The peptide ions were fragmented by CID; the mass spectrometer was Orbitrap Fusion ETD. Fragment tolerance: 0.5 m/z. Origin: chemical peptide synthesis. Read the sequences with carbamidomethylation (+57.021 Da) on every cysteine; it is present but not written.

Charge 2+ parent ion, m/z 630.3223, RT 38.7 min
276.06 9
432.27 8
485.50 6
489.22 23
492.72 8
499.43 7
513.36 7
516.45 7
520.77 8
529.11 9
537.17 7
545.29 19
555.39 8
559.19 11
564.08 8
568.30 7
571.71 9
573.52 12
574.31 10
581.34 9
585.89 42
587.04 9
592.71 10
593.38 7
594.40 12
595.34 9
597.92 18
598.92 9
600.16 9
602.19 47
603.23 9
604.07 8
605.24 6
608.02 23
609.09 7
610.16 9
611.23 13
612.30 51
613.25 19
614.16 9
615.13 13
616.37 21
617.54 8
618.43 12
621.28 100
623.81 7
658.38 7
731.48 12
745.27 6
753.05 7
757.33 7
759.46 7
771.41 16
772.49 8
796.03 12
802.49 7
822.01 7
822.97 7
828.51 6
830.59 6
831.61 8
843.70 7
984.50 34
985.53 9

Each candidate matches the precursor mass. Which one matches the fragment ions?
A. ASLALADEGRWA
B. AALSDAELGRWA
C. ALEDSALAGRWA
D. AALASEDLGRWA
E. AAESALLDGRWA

B, peptide AALSDAELGRWA. b and y ions matched: 10 for A, 15 for B, 12 for C, 12 for D and 12 for E.

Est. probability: 99%
Marked peaks:
| m/z | ion |
|---|---|
| 276.06 | y_2 |
| 432.27 | y_3 |
| 489.22 | y_4 |
| 529.11 | b_6 |
| 585.89 | b_11++ or y_11-H2O++ |
| 602.19 | y_5 |
| 603.23 | y_5 isotope |
| 621.28 | precursor-H2O++ |
| 658.38 | b_7 |
| 731.48 | y_6 |
| 771.41 | b_8 |
| 772.49 | b_8 isotope |
| 802.49 | y_7 |
| 828.51 | b_9 |
| 984.50 | b_10 |
| 985.53 | b_10 isotope |